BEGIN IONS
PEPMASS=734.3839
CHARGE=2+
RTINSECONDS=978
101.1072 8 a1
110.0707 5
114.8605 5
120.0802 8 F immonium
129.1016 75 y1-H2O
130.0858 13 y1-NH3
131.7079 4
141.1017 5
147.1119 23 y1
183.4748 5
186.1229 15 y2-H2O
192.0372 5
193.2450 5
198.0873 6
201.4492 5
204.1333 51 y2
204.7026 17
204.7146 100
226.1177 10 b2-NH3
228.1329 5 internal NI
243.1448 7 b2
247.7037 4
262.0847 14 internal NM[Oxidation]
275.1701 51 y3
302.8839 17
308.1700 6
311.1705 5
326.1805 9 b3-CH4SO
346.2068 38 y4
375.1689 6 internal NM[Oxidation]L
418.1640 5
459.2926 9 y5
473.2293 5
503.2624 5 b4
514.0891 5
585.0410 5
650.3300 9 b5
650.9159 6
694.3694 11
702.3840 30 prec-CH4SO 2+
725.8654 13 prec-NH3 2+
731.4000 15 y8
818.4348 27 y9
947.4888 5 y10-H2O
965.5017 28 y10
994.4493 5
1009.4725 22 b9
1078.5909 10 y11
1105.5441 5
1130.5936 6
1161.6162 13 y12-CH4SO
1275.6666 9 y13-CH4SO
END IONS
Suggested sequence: KNM[Oxidation]LFSGTNIAAGK (99%)
PTMs: oxidation on M3 | Molecular formula: C63H106N18O20S | Matched intensity: 68% | Backbone bonds with an ion: 10 of 13 | Stretches of unproven order: K1-N2, G7-N9

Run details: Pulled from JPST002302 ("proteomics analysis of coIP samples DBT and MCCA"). The sample was prepared from Mus musculus. Enzyme used for proteolysis: trypsin. Acquisition: HCD on Q Exactive.